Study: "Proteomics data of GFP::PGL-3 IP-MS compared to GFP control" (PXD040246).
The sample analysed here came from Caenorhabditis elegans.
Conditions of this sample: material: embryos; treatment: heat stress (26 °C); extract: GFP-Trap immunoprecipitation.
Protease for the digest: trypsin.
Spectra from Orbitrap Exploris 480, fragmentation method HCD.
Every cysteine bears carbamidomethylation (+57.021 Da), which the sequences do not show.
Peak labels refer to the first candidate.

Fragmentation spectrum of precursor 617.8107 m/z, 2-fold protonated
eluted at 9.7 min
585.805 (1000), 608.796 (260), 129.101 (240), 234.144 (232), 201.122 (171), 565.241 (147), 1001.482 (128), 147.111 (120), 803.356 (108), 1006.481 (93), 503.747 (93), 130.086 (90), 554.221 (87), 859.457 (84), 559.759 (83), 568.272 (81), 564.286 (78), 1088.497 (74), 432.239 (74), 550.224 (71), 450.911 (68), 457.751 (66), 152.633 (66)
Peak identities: y1 = 147.11; y2 = 234.14; y4 = 432.24; y8 = 859.46; y9 = 1006.48; y9²⁺ = 503.75; y10²⁺ = 568.27; b7 = 803.36; b9 = 1001.48; b10 = 1088.50; y1-H2O = 129.10; y1-NH3 = 130.09; y10-NH3²⁺ = 559.76; a2 = 201.12; parent-CH4SO²⁺ = 585.81; parent-H2O²⁺ = 608.80
Rank 1: VEM[Oxidation]SRPSPTSK
Assignment confidence: firm
Runners-up: none in contention
Modified residues: oxidation on M3 | Molecular formula: C50H87N15O19S | Mass error: +3.7 ppm | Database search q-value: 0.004 | Organism: Caenorhabditis elegans | Stretches of unproven order: S4-S7, P8-T9